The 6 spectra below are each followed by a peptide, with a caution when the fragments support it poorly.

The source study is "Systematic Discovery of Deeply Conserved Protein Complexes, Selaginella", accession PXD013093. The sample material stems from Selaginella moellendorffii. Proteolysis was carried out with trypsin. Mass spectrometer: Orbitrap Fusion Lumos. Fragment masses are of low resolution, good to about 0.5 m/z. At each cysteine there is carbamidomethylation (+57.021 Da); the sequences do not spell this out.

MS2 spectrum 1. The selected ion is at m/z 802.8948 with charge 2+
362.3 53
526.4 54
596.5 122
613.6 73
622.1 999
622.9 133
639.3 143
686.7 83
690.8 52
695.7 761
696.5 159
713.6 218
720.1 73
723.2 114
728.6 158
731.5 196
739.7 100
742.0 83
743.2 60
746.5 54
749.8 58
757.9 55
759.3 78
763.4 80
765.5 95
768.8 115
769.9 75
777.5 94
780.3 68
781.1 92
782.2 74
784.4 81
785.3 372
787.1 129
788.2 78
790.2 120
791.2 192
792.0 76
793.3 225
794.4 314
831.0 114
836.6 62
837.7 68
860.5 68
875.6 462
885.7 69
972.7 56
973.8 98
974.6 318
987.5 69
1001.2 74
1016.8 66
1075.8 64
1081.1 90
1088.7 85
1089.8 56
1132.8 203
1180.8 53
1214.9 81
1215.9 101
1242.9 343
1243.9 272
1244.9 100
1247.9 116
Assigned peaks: y8 at 836.6 | y9 +H at 973.8 | y10 +D at 1088.7 | y12 +PG at 1242.9 | y12²⁺ at 622.1 | y13²⁺ +F at 695.7 | b7 at 768.8 | b11 at 1214.9 | y13-H2O²⁺ at 686.7 | b6-H2O at 613.6 | b7 iso1 at 769.9 | y10 iso1 at 1089.8 | y12 iso1 at 1243.9
Candidate: TLFPGDHLFADEGGK via the M+1 peak - very strong, 98%
Bond coverage: 6 of 14 | Measured neutral mass: 1603.775 Da (M+1 peak)

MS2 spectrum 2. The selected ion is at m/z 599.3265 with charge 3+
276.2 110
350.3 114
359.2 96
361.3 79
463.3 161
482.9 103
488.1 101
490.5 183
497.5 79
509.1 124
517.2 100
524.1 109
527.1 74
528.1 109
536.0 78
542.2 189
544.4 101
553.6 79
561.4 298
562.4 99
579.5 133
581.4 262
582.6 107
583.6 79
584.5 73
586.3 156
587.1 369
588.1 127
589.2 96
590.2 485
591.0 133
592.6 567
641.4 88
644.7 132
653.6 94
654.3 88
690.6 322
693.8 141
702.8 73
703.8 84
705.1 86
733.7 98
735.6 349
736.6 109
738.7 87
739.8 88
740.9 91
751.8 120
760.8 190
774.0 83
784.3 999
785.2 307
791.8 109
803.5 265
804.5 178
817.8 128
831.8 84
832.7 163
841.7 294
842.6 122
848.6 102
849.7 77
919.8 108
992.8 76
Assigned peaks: y2 +TR at 276.2 | y4 +VD at 490.5 | y5 +A at 561.4 | y6 +E at 690.6 | y7 +L at 803.5 | y12²⁺ at 705.1 | y13²⁺ +G at 733.7 | y14²⁺ +T at 784.3 | y15²⁺ +D at 841.7 | b9 at 992.8 | b10²⁺ +L at 553.6 | b12²⁺ +EA at 653.6 | b14²⁺ +VD at 760.8 | y5-NH3 or b10-H2O²⁺ at 544.4 | y5 iso1 at 562.4 | y7 iso1 at 804.5
Candidate: IDTGEIHLILEAVDTR via the M+1 peak - weak, 50%; alternatively IDTGEIHLLLEAVDTR via the M+1 peak - weak, 50%
Mass alone cannot separate the I and L versions.
Measured neutral mass: 1794.958 Da (M+1 peak)

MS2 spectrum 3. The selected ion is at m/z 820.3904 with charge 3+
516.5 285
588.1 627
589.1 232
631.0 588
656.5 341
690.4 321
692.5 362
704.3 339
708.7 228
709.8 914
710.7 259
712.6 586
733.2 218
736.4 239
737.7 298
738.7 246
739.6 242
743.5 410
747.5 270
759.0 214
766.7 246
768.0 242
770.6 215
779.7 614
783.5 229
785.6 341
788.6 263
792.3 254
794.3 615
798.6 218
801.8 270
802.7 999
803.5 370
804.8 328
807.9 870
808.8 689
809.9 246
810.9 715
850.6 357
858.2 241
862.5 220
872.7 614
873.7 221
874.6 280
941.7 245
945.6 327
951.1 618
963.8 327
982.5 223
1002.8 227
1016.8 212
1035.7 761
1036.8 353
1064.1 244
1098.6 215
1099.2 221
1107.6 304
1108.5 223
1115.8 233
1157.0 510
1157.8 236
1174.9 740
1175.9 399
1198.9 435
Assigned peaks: y5 at 516.5 | y7 +NI at 743.5 | y8 +E at 872.7 | y9 +Y at 1035.7 | y10 +Y at 1198.9 | b10²⁺ at 631.0 | b11²⁺ +Y at 712.6 | b12²⁺ +Y at 794.3 | b19²⁺ at 1157.0 | y8 iso1 at 873.7 | y9 iso1 at 1036.8
Candidate: WHNAVM(ox)DLNYYYENINGVVK via the M+1 peak - weak, 50%
Measured neutral mass: 2458.149 Da (M+1 peak)

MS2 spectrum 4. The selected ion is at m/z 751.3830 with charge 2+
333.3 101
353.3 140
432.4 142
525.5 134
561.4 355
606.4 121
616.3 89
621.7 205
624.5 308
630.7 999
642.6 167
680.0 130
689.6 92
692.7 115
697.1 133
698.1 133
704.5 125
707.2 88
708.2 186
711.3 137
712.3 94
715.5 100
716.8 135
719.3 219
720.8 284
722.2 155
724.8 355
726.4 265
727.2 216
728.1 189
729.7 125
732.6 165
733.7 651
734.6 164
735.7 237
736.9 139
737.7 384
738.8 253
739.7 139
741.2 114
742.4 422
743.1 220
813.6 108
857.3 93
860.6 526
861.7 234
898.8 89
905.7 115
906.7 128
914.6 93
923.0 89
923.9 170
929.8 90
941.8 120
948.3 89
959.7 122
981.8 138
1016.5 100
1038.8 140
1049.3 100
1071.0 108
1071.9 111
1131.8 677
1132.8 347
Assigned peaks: y3 +EGK at 333.3 | y4 +V at 432.4 | y5 +E at 561.4 | y7 +LW at 860.6 | y8 +V at 959.7 | y10 +N(deam)G at 1131.8 | y11²⁺ +Q at 630.7 | b6 at 642.6 | b8 +LW at 941.8 | b3-H2O at 353.3 | b5-H2O at 525.5 | b6-H2O at 624.5 | prec-H2O²⁺ at 742.4 | y7 iso1 at 861.7 | y10 iso1 at 1132.8
Candidate: EIQN(deam)GVLWEVEGK - very strong, 99%
Bond coverage: 7 of 12 | Measured neutral mass: 1500.751 Da

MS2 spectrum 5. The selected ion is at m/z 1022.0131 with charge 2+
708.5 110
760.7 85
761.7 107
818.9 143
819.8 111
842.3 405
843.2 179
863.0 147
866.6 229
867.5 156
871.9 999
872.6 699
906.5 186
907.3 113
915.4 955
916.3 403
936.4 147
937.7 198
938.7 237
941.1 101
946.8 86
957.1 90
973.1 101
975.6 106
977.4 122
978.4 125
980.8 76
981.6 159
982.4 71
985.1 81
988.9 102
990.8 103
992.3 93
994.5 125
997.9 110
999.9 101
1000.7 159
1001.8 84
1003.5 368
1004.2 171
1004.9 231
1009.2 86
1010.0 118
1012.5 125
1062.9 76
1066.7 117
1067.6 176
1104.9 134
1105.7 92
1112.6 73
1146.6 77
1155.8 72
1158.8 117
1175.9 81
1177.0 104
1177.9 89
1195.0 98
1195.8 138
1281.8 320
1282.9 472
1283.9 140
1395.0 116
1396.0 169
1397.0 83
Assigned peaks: y6 at 708.5 | y8 +GT at 866.6 | y9 +A at 937.7 | y10 +E at 1066.7 | y12 +SQ at 1281.8 | y13 +L at 1395.0 | y16²⁺ +PSY at 871.9 | y17²⁺ +S at 915.4 | b7 at 760.7 | b9 +SQ at 975.6 | b11 +EA at 1175.9 | prec-H2O²⁺ at 1012.5 | y8 iso1 at 867.5
Candidate: IVSPSYLSQEAGTFEGVEK via the M+2 peak - strong, 95%
Bond coverage: 8 of 18 | Measured neutral mass: 2042.012 Da (M+2 peak)

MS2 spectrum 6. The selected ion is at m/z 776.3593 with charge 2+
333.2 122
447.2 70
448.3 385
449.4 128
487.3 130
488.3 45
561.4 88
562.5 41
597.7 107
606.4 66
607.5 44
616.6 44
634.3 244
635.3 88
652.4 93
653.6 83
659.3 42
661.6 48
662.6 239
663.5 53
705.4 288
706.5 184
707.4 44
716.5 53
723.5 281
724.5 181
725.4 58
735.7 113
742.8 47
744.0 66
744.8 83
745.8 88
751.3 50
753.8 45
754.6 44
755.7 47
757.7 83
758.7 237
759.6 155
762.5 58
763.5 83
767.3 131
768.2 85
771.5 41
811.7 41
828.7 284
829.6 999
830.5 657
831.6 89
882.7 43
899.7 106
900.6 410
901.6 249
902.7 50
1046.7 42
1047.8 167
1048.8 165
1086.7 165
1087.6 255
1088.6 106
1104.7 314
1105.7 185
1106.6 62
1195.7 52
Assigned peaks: y3 +SAR at 333.2 | y4 +N(deam) at 448.3 | y5 +I at 561.4 | y8 +GPN at 829.6 | y9 +A at 900.6 | y10 +F at 1047.8 | y12²⁺ +EM(ox) at 662.6 | b5 at 652.4 | b6 +A at 723.5 | b10 at 1104.7 | y8-H2O at 811.7 | y9-H2O at 882.7 | b4-H2O at 487.3 | b5-H2O at 634.3 | b6-H2O at 705.4 | b7-H2O at 762.5 | b10-NH3 at 1087.6 | prec-H2O²⁺ at 767.3 | y4 iso1 at 449.4 | b4-H2O iso1 at 488.3 | y5 iso1 at 562.5 | b5-H2O iso1 at 635.3 | y8 iso1 at 830.5 | y9 iso1 at 901.6 | b10-NH3 iso1 at 1088.6 | b10 iso1 at 1105.7
Candidate: EVEM(ox)FAGPNIN(deam)SAR - strong, 85%; alternatively EVEM(ox)FAGPN(deam)INSAR - very weak, 10%
Positional isomers that this scan does not fully resolve.
Bond coverage: 7 of 13 | Measured neutral mass: 1550.704 Da